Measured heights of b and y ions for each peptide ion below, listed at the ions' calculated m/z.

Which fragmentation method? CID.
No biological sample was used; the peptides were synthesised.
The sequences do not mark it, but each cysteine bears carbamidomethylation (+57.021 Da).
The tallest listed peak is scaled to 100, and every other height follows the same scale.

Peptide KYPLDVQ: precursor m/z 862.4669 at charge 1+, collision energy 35
246.145	1	y2
292.166	1	b2
361.172	2	y3
389.218	1	b3
474.256	2	y4
502.302	6	b4
571.309	100	y5
617.329	37	b5
716.398	47	b6
734.372	40	y6

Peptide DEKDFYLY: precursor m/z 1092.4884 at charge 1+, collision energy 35
373.172	4	b3
458.229	1	y3
488.199	13	b4
605.297	1	y4
635.267	17	b5
720.324	1	y5
798.330	46	b6
848.419	12	y6
911.415	100	b7
977.461	18	y7

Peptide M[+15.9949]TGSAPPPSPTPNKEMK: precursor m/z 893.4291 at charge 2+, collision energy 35
249.090	1	b2
278.153	4	y2
306.112	2	b3
393.144	4	b4
407.196	4	y3
464.181	5	b5
516.263	3	y9++
535.291	2	y4
561.234	8	b6
613.316	5	y11++
649.334	4	y5
658.286	8	b7
661.842	42	y12++
690.335	5	b14++
697.361	6	y13++
740.877	2	y14++
746.387	20	y6
755.339	4	b8
769.388	16	y15++
819.911	6	y16++
820.376	13	b16++
842.371	2	b9
847.434	10	y7
939.424	2	b10
944.487	10	y8
1031.519	3	y9
1040.472	5	b11
1128.572	12	y10
1137.525	1	b12
1225.625	18	y11
1322.677	100	y12
1379.662	1	b14
1393.714	4	y13
1508.705	7	b15
1537.768	1	y15
1639.745	1	b16

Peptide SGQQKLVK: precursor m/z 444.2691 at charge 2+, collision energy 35
145.061	6	b2
147.113	26	y1
244.184	1	y4++
246.181	24	y2
265.140	1	b5++
273.119	6	b3
308.213	1	y5++
321.682	3	b6++
359.265	20	y3
371.216	4	b7++
372.242	13	y6++
400.753	46	y7++
401.178	46	b4
487.360	17	y4
529.273	8	b5
615.419	28	y5
642.357	39	b6
741.425	100	b7
743.477	8	y6
800.499	1	y7

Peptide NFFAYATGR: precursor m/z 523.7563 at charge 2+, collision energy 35
175.119	3	y1
232.140	6	y2
262.119	28	b2
284.148	1	y5++
333.188	10	y3
393.201	2	y7++
404.225	20	y4
409.187	33	b3
466.735	4	y8++
480.224	20	b4
567.289	36	y5
638.326	46	y6
643.287	10	b5
714.325	5	b6
785.394	100	y7
815.372	15	b7
872.394	1	b8
932.462	1	y8

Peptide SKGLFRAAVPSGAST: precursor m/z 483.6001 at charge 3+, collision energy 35
207.098	5	y2
216.134	2	b2
267.158	1	b5++
273.156	1	b3
335.156	1	y4
345.208	1	b6++
380.727	1	b7++
386.240	1	b4
416.245	1	b8++
422.188	1	y5
458.746	1	y10++
465.780	22	b9++
514.306	1	b10++
519.241	5	y6
532.280	1	y11++
533.308	1	b5
557.822	4	b11++
586.333	7	b12++
617.333	1	y13++
618.309	1	y7
621.851	38	b13++
665.367	100	b14++
681.380	1	y14++
831.484	1	b8
930.552	1	b9
1027.605	1	b10
1171.658	1	b12

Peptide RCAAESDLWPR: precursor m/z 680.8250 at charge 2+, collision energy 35
272.172	6	y2
317.139	1	b2
338.148	1	b6++
387.201	1	y6++
388.176	1	b3
395.661	1	b7++
451.722	1	y7++
452.203	1	b8++
458.251	3	y3
459.213	3	b4
487.241	1	y8++
571.335	100	y4
588.256	11	b5
593.769	6	b10++
602.774	2	y10++
675.288	1	b6
686.362	1	y5
773.394	20	y6
790.315	89	b7
902.437	1	y7
903.399	7	b8
973.474	3	y8
1044.511	5	y9
1089.478	13	b9
1186.531	3	b10
1204.542	8	y10